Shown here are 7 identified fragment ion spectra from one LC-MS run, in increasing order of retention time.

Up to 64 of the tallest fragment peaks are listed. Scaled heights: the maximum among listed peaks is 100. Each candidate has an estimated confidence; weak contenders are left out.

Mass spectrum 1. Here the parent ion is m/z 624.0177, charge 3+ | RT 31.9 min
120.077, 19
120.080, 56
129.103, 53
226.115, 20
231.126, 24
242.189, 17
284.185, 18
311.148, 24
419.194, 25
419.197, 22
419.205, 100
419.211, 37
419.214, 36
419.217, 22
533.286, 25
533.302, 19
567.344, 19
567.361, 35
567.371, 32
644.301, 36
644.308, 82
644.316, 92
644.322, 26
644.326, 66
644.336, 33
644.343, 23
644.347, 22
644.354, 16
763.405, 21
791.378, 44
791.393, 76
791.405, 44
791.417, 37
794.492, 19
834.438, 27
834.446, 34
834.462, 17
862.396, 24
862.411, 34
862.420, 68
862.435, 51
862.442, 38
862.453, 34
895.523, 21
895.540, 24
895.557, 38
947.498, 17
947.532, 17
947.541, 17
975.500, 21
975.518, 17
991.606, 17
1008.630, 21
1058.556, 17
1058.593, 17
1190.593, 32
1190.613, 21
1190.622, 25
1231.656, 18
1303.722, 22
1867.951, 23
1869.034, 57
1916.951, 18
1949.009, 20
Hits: {"RFDPQFALTNIAVLKH": "99%"}
Molecular formula: C87H136N24O22
Share of listed intensity explained: 29%
Annotation:
120.077, 19 ?
120.080, 56 Imm-F
129.103, 53 ?
226.115, 20 ?
231.126, 24 ?
242.189, 17 ?
284.185, 18 y5^2
311.148, 24 ?
419.194, 25 ?
419.197, 22 ?
419.205, 100 b3
419.211, 37 ?
419.214, 36 ?
419.217, 22 ?
533.286, 25 ?
533.302, 19 ?
567.344, 19 ?
567.361, 35 y5
567.371, 32 ?
644.301, 36 ?
644.308, 82 ?
644.316, 92 b5
644.322, 26 ?
644.326, 66 ?
644.336, 33 ?
644.343, 23 ?
644.347, 22 ?
644.354, 16 ?
763.405, 21 ?
791.378, 44 b6
791.393, 76 ?
791.405, 44 ?
791.417, 37 ?
794.492, 19 y7
834.438, 27 a7
834.446, 34 ?
834.462, 17 ?
862.396, 24 ?
862.411, 34 ?
862.420, 68 b7
862.435, 51 ?
862.442, 38 ?
862.453, 34 ?
895.523, 21 ?
895.540, 24 y8
895.557, 38 ?
947.498, 17 ?
947.532, 17 ?
947.541, 17 ?
975.500, 21 b8
975.518, 17 ?
991.606, 17 y9-NH3
1008.630, 21 y9
1058.556, 17 b9-H2O
1058.593, 17 ?
1190.593, 32 b10
1190.613, 21 ?
1190.622, 25 ?
1231.656, 18 ?
1303.722, 22 ?
1867.951, 23 ?
1869.034, 57 ?
1916.951, 18 ?
1949.009, 20 ?

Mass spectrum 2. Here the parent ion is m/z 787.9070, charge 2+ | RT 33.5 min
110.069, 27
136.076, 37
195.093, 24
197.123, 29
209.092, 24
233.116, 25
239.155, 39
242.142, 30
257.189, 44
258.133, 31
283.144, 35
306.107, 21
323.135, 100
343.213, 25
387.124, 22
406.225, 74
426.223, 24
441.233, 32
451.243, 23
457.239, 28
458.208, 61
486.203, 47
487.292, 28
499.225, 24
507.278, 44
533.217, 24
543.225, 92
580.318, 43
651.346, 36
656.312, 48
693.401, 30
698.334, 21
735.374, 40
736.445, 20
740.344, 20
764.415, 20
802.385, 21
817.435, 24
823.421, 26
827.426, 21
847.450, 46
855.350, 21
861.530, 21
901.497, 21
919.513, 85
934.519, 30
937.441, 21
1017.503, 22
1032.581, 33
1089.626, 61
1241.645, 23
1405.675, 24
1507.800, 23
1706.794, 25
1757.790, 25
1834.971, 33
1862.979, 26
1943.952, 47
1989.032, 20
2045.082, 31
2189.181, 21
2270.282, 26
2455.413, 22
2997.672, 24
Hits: {"(-17.03)-QPNYGLAIEVTHLH": "99%"}
Molecular formula: C72H107N19O21
Share of listed intensity explained: 41%
Annotation:
110.069, 27 Imm-H
136.076, 37 Imm-Y
195.093, 24 ?
197.123, 29 ?
209.092, 24 b2
233.116, 25 ?
239.155, 39 ?
242.142, 30 ?
257.189, 44 ?
258.133, 31 ?
283.144, 35 ?
306.107, 21 b3-NH3
323.135, 100 b3
343.213, 25 ?
387.124, 22 ?
406.225, 74 y3
426.223, 24 ?
441.233, 32 ?
451.243, 23 y8-H2O^2
457.239, 28 ?
458.208, 61 a4
486.203, 47 b4
487.292, 28 ?
499.225, 24 ?
507.278, 44 y4
533.217, 24 ?
543.225, 92 b5
580.318, 43 ?
651.346, 36 ?
656.312, 48 b6
693.401, 30 ?
698.334, 21 ?
735.374, 40 y6
736.445, 20 ?
740.344, 20 ?
764.415, 20 ?
802.385, 21 ?
817.435, 24 ?
823.421, 26 b8-NH3
827.426, 21 ?
847.450, 46 ?
855.350, 21 ?
861.530, 21 ?
901.497, 21 y8-H2O
919.513, 85 y8
934.519, 30 ?
937.441, 21 ?
1017.503, 22 ?
1032.581, 33 y9
1089.626, 61 y10
1241.645, 23 ?
1405.675, 24 ?
1507.800, 23 ?
1706.794, 25 ?
1757.790, 25 ?
1834.971, 33 ?
1862.979, 26 ?
1943.952, 47 ?
1989.032, 20 ?
2045.082, 31 ?
2189.181, 21 ?
2270.282, 26 ?
2455.413, 22 ?
2997.672, 24 ?

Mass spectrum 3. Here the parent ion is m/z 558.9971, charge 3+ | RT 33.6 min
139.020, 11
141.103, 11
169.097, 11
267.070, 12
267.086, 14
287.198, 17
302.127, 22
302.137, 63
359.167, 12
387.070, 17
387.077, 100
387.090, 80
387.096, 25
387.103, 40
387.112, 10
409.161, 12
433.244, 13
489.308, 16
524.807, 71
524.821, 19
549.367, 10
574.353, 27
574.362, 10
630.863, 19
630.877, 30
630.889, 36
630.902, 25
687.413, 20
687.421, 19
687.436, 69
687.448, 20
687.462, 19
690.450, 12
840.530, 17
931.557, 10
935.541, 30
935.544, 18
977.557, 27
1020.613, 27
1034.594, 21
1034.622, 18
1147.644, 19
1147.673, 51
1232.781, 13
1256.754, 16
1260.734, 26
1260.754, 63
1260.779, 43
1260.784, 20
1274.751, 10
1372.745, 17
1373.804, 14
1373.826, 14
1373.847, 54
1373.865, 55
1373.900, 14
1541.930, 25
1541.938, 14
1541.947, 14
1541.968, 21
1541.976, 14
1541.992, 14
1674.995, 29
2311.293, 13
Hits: {"LPFNVIRHAVLLPAD": "99%"}
Molecular formula: C79H127N21O19
Share of listed intensity explained: 28%
Annotation:
139.020, 11 ?
141.103, 11 ?
169.097, 11 ?
267.070, 12 ?
267.086, 14 ?
287.198, 17 ?
302.127, 22 ?
302.137, 63 y3
359.167, 12 int. PFN
387.070, 17 ?
387.077, 100 ?
387.090, 80 ?
387.096, 25 ?
387.103, 40 ?
387.112, 10 ?
409.161, 12 ?
433.244, 13 ?
489.308, 16 ?
524.807, 71 b9^2
524.821, 19 ?
549.367, 10 ?
574.353, 27 b10^2
574.362, 10 ?
630.863, 19 ?
630.877, 30 b11^2
630.889, 36 ?
630.902, 25 ?
687.413, 20 ?
687.421, 19 b12^2
687.436, 69 ?
687.448, 20 ?
687.462, 19 ?
690.450, 12 ?
840.530, 17 b7
931.557, 10 ?
935.541, 30 ?
935.544, 18 ?
977.557, 27 b8
1020.613, 27 ?
1034.594, 21 ?
1034.622, 18 ?
1147.644, 19 ?
1147.673, 51 b10
1232.781, 13 ?
1256.754, 16 ?
1260.734, 26 ?
1260.754, 63 b11
1260.779, 43 ?
1260.784, 20 ?
1274.751, 10 ?
1372.745, 17 ?
1373.804, 14 ?
1373.826, 14 ?
1373.847, 54 b12
1373.865, 55 ?
1373.900, 14 ?
1541.930, 25 b14
1541.938, 14 ?
1541.947, 14 ?
1541.968, 21 ?
1541.976, 14 ?
1541.992, 14 ?
1674.995, 29 ?
2311.293, 13 ?

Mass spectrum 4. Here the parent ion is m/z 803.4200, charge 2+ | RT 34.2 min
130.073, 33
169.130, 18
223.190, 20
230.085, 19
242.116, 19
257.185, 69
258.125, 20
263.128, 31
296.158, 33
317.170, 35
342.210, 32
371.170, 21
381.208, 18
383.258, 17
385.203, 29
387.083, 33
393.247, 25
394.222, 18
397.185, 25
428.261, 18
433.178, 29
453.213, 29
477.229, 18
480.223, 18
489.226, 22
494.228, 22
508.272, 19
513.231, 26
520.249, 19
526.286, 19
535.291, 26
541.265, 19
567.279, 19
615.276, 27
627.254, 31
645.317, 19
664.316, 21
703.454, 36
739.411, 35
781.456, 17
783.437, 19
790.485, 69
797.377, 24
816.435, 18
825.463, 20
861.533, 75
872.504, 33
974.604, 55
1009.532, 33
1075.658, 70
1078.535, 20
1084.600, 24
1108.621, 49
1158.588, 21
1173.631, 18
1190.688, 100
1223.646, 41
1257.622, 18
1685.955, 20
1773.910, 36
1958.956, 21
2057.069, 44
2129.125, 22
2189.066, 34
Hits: {"DNWDTLASTLSKVR": "99%"}
Molecular formula: C69H112N20O24
Share of listed intensity explained: 21%
Annotation:
130.073, 33 ?
169.130, 18 ?
223.190, 20 ?
230.085, 19 ?
242.116, 19 ?
257.185, 69 ?
258.125, 20 ?
263.128, 31 ?
296.158, 33 ?
317.170, 35 ?
342.210, 32 ?
371.170, 21 ?
381.208, 18 ?
383.258, 17 ?
385.203, 29 ?
387.083, 33 ?
393.247, 25 ?
394.222, 18 ?
397.185, 25 ?
428.261, 18 ?
433.178, 29 ?
453.213, 29 ?
477.229, 18 ?
480.223, 18 ?
489.226, 22 ?
494.228, 22 ?
508.272, 19 ?
513.231, 26 ?
520.249, 19 ?
526.286, 19 ?
535.291, 26 ?
541.265, 19 ?
567.279, 19 ?
615.276, 27 ?
627.254, 31 ?
645.317, 19 ?
664.316, 21 ?
703.454, 36 y6
739.411, 35 ?
781.456, 17 ?
783.437, 19 ?
790.485, 69 y7
797.377, 24 ?
816.435, 18 ?
825.463, 20 ?
861.533, 75 y8
872.504, 33 ?
974.604, 55 y9
1009.532, 33 ?
1075.658, 70 y10
1078.535, 20 ?
1084.600, 24 ?
1108.621, 49 ?
1158.588, 21 ?
1173.631, 18 ?
1190.688, 100 y11
1223.646, 41 ?
1257.622, 18 ?
1685.955, 20 ?
1773.910, 36 ?
1958.956, 21 ?
2057.069, 44 ?
2129.125, 22 ?
2189.066, 34 ?

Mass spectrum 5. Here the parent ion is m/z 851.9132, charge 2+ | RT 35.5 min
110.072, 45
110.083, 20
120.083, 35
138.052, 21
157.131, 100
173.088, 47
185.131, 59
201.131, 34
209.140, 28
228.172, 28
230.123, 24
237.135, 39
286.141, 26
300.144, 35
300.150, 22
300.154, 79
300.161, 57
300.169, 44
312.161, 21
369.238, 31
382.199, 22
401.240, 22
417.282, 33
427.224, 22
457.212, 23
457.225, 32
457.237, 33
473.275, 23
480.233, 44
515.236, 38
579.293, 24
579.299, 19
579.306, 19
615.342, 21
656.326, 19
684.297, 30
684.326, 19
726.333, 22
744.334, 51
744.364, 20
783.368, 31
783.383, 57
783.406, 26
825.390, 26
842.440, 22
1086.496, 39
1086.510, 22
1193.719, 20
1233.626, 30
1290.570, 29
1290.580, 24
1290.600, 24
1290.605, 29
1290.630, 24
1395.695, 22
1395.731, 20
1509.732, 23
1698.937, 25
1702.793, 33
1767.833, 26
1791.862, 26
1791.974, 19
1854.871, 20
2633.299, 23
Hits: {"ALDLGFGDAVHVYDGPG": "90%"}
Molecular formula: C77H111N19O25
Share of listed intensity explained: 33%
Annotation:
110.072, 45 Imm-H
110.083, 20 ?
120.083, 35 Imm-F
138.052, 21 ?
157.131, 100 a2
173.088, 47 y2
185.131, 59 b2
201.131, 34 ?
209.140, 28 ?
228.172, 28 ?
230.123, 24 ?
237.135, 39 ?
286.141, 26 int. DLG
300.144, 35 ?
300.150, 22 ?
300.154, 79 b3
300.161, 57 ?
300.169, 44 ?
312.161, 21 ?
369.238, 31 ?
382.199, 22 ?
401.240, 22 ?
417.282, 33 ?
427.224, 22 ?
457.212, 23 ?
457.225, 32 ?
457.237, 33 ?
473.275, 23 ?
480.233, 44 ?
515.236, 38 y10^2
579.293, 24 ?
579.299, 19 ?
579.306, 19 ?
615.342, 21 ?
656.326, 19 b7-H2O
684.297, 30 ?
684.326, 19 ?
726.333, 22 y7-H2O
744.334, 51 y7
744.364, 20 ?
783.368, 31 ?
783.383, 57 ?
783.406, 26 ?
825.390, 26 y8-H2O
842.440, 22 ?
1086.496, 39 y11
1086.510, 22 ?
1193.719, 20 ?
1233.626, 30 ?
1290.570, 29 y13
1290.580, 24 ?
1290.600, 24 ?
1290.605, 29 ?
1290.630, 24 ?
1395.695, 22 ?
1395.731, 20 ?
1509.732, 23 ?
1698.937, 25 ?
1702.793, 33 prec
1767.833, 26 ?
1791.862, 26 ?
1791.974, 19 ?
1854.871, 20 ?
2633.299, 23 ?

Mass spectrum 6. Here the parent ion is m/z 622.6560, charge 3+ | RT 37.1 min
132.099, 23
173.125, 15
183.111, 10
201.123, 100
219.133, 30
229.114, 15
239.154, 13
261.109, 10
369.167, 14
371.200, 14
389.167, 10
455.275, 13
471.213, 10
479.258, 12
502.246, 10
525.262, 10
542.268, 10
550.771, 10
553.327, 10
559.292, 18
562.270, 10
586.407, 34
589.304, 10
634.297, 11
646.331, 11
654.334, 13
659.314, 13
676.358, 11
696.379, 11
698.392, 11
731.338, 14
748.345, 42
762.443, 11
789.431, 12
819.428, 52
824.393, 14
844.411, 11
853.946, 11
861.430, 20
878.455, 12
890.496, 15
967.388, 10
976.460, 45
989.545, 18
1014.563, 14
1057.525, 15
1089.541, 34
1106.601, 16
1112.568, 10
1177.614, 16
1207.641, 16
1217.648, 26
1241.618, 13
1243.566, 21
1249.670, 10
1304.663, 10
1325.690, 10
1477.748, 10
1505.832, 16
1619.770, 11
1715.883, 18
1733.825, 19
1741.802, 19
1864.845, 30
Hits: {"DLNQYRADIKEMGLSL": "99%"}
Molecular formula: C80H132N22O27S
Share of listed intensity explained: 43%
Annotation:
132.099, 23 y1
173.125, 15 ?
183.111, 10 ?
201.123, 100 a2
219.133, 30 y2
229.114, 15 b2
239.154, 13 ?
261.109, 10 ?
369.167, 14 ?
371.200, 14 ?
389.167, 10 ?
455.275, 13 ?
471.213, 10 b4
479.258, 12 ?
502.246, 10 ?
525.262, 10 ?
542.268, 10 ?
550.771, 10 ?
553.327, 10 ?
559.292, 18 ?
562.270, 10 int. NQYR
586.407, 34 ?
589.304, 10 ?
634.297, 11 b5
646.331, 11 ?
654.334, 13 ?
659.314, 13 ?
676.358, 11 ?
696.379, 11 ?
698.392, 11 y12^2
731.338, 14 ?
748.345, 42 ?
762.443, 11 ?
789.431, 12 ?
819.428, 52 y14^2
824.393, 14 b14^2
844.411, 11 b7-NH3
853.946, 11 ?
861.430, 20 b7
878.455, 12 ?
890.496, 15 y8
967.388, 10 ?
976.460, 45 b8
989.545, 18 ?
1014.563, 14 ?
1057.525, 15 ?
1089.541, 34 b9
1106.601, 16 ?
1112.568, 10 ?
1177.614, 16 ?
1207.641, 16 ?
1217.648, 26 b10
1241.618, 13 ?
1243.566, 21 ?
1249.670, 10 ?
1304.663, 10 ?
1325.690, 10 ?
1477.748, 10 b12
1505.832, 16 y13-H2O
1619.770, 11 y14-H2O
1715.883, 18 ?
1733.825, 19 y15-NH3
1741.802, 19 ?
1864.845, 30 ?

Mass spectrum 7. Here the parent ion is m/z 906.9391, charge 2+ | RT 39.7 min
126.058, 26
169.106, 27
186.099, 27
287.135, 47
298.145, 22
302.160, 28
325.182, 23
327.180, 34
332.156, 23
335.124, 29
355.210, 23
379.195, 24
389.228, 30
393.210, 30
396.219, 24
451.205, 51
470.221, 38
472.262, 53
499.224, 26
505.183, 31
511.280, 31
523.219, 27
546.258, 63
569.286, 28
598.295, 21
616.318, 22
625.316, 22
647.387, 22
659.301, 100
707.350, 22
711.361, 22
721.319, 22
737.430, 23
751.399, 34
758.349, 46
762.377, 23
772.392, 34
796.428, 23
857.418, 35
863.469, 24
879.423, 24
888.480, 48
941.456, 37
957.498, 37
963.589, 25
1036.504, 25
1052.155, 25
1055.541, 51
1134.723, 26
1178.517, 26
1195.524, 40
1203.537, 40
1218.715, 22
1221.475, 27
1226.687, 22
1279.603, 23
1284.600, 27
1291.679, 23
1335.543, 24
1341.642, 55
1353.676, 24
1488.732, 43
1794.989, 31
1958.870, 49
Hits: {"VPQFGGGDPADIIHDFQ": "90%"}
Molecular formula: C82H117N21O26
Share of listed intensity explained: 32%
Annotation:
126.058, 26 ?
169.106, 27 ?
186.099, 27 ?
287.135, 47 ?
298.145, 22 ?
302.160, 28 ?
325.182, 23 b3
327.180, 34 ?
332.156, 23 ?
335.124, 29 ?
355.210, 23 ?
379.195, 24 ?
389.228, 30 ?
393.210, 30 ?
396.219, 24 ?
451.205, 51 ?
470.221, 38 ?
472.262, 53 b4
499.224, 26 ?
505.183, 31 ?
511.280, 31 b5-H2O
523.219, 27 ?
546.258, 63 y4
569.286, 28 b6-NH3
598.295, 21 ?
616.318, 22 ?
625.316, 22 b7-H2O
647.387, 22 ?
659.301, 100 y5
707.350, 22 ?
711.361, 22 ?
721.319, 22 ?
737.430, 23 ?
751.399, 34 ?
758.349, 46 b8
762.377, 23 ?
772.392, 34 y6
796.428, 23 ?
857.418, 35 y16^2
863.469, 24 ?
879.423, 24 ?
888.480, 48 ?
941.456, 37 y8-NH3
957.498, 37 ?
963.589, 25 ?
1036.504, 25 ?
1052.155, 25 ?
1055.541, 51 y9
1134.723, 26 ?
1178.517, 26 ?
1195.524, 40 ?
1203.537, 40 ?
1218.715, 22 ?
1221.475, 27 ?
1226.687, 22 ?
1279.603, 23 ?
1284.600, 27 y12
1291.679, 23 ?
1335.543, 24 ?
1341.642, 55 y13
1353.676, 24 ?
1488.732, 43 y14
1794.989, 31 ?
1958.870, 49 ?

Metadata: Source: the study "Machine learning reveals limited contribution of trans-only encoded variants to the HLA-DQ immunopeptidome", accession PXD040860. In terms of species, the sample is from Homo sapiens. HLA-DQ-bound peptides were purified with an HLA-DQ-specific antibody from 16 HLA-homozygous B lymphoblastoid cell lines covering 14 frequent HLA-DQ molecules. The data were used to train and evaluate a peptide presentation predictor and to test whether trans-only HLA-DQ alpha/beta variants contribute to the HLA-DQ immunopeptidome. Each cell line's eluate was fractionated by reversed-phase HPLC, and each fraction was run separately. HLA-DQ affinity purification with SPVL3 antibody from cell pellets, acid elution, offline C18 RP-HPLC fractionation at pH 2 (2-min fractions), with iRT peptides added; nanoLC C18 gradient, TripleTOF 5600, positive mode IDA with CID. Sample conditions: run type: fraction series; strain: IHW09043; material: HLA-homozygous B lymphoblastoid cells; medium: RPMI with 15% fetal bovine serum and sodium pyruvate; extract: HLA-DQ-bound peptides (SPVL3 antibody affinity eluate); fraction: RP-HPLC fraction 24. Digestion protocol: none (no protease). The instrument in this experiment was TripleTOF 5600.